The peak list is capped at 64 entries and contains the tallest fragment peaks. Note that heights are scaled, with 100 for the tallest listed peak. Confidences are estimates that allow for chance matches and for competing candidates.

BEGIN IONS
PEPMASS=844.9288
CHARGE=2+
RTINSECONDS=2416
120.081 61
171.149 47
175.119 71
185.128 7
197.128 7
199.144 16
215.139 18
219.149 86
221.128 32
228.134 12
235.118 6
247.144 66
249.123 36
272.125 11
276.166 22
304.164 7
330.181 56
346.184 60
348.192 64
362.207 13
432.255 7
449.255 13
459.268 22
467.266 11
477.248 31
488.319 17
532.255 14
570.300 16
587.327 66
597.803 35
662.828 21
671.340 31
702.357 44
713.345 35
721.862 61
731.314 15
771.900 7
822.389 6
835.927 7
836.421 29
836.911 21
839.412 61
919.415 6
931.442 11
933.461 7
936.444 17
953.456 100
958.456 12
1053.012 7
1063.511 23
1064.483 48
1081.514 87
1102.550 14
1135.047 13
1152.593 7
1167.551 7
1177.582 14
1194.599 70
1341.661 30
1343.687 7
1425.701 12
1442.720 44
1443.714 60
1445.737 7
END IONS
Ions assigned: 175.119 is y1 +R, 346.184 is y3 +GN, 459.268 is y4 +I, 587.327 is y5 +Q, 702.357 is y6 +D, 839.412 is y7 +H, 953.456 is y8 +N, 1081.514 is y9 +Q, 1194.599 is y10 +L, 597.803 is y10++, 1341.661 is y11 +F, 671.340 is y11++, 1442.720 is y12 +T, 721.862 is y12++, 247.144 is b2 +FV, 348.192 is b3 +T, 1343.687 is b11, 570.300 is y5-NH3, 822.389 is y7-NH3, 1063.511 is y9-H2O, 1064.483 is y9-NH3, 532.255 is y9-H2O++, 1177.582 is y10-NH3, 662.828 is y11-NH3++, 1425.701 is y12-NH3, 713.345 is y12-NH3++, 330.181 is b3-H2O, 477.248 is b4-H2O, 219.149 is a2, 835.927 is precursor-H2O++, 836.421 is precursor-NH3++, 221.128 is internal-TF-CO, 249.123 is internal-TF, 362.207 is internal-TFL, 120.081 is immonium F, 1443.714 is y12 iso1
Top candidate: FVTFLQNHDQIGNR (almost certain, 99%)
Mass error: -0.0 ppm | Explained intensity: 81% | Bond coverage: 11 of 13 | Observed mass: 1687.843 Da

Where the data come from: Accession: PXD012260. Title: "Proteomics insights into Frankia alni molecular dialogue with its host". Sample species: Frankia alni ACN14a. The sample: strain: ACN14a. Digestion enzyme: trypsin. Spectra from Q Exactive.